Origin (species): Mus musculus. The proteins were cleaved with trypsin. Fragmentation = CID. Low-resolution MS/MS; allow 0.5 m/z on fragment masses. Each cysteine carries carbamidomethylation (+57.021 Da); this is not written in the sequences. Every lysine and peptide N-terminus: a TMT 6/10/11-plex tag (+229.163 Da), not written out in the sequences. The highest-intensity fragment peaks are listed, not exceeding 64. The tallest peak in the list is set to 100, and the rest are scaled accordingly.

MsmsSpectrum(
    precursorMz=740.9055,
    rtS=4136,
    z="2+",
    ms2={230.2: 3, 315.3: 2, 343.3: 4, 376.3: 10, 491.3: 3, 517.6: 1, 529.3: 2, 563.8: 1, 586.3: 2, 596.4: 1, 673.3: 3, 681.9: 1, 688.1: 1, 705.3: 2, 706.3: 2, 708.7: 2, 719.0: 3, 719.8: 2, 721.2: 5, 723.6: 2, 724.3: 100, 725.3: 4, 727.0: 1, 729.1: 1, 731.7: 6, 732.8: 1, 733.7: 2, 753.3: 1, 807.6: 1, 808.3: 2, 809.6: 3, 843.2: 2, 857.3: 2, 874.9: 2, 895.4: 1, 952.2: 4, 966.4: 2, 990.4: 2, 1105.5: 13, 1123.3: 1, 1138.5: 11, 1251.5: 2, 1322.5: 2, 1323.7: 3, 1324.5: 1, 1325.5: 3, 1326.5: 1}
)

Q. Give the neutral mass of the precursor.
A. Applying (m/z − 1.00728) × 2 yields 1479.796 Da.

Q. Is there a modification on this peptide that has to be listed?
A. No modification to report.

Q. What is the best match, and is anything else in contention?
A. IWGSSTEDK (confident)

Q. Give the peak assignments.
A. b1 at 343.3, y1 at 376.3, y2 at 491.3, b2 at 529.3, b4 at 673.3, y4 at 721.2, precursor-H2O²⁺ at 731.7, y5 at 808.3, y7 at 952.2, b7 at 990.4, b8 at 1105.5, y8 at 1138.5

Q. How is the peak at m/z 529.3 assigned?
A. m/z 529.3 is assigned as b2, that is, the first 2 residues (IW), charge 1+.

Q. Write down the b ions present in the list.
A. b1, b2, b4, b7 and b8.

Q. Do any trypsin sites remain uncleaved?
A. Count: 0.